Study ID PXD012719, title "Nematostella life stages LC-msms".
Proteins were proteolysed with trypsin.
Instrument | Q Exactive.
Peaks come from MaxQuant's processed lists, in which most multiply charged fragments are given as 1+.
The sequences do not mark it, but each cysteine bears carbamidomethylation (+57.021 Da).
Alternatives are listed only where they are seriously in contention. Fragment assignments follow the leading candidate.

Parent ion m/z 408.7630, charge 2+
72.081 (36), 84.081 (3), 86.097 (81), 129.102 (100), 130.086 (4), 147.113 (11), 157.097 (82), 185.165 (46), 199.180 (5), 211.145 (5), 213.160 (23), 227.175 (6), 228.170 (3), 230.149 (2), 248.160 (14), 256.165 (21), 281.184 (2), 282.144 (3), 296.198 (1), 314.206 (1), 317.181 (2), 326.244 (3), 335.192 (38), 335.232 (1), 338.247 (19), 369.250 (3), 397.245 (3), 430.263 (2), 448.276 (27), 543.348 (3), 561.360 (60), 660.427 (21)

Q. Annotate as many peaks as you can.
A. 147.113 (y1+), 248.160 (y2+), 335.192 (y3+), 448.276 (y4+), 561.360 (y5+), 281.184 (y5++), 660.427 (y6+), 157.097 (b1+), 256.165 (b2+), 369.250 (b3+), 130.086 (y1-NH3+), 230.149 (y2-H2O+), 317.181 (y3-H2O+), 430.263 (y4-H2O+), 543.348 (y5-H2O+), 129.102 (a1+), 228.170 (a2+), 185.165 (int(VL-CO)), 199.180 (int(LL-CO)), 213.160 (int(VL)), 227.175 (int(LL)), 296.198 (int(LLS-H2O)), 314.206 (int(LLS)), 326.244 (int(VLL)), 72.081 (imm(V)), 84.081 (imm(K-NH3)), 86.097 (imm(L/I))

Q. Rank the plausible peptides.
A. [+43.0058]-LVLLSTK [0.90]